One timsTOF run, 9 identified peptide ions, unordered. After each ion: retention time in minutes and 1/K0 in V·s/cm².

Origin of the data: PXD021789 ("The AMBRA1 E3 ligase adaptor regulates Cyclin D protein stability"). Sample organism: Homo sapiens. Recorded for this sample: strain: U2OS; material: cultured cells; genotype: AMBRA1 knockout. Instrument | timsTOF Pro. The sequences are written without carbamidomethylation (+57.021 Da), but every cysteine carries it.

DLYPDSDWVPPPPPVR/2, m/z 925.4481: 25.6 min, 1/K0 1.112
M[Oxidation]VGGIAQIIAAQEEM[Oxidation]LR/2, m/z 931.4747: 28.7 min, 1/K0 1.138
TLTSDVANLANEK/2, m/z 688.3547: 18.1 min, 1/K0 0.982
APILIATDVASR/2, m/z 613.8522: 19.6 min, 1/K0 0.965
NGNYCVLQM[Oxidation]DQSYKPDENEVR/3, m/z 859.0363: 15.7 min, 1/K0 0.957
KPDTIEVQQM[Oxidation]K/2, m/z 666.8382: 4.9 min, 1/K0 0.935
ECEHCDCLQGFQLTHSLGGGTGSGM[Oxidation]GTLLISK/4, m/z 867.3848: 23.8 min, 1/K0 1.091
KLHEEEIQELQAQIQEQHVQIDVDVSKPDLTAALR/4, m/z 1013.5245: 27.4 min, 1/K0 1.159
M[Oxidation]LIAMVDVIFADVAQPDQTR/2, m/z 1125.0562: 38.1 min, 1/K0 1.248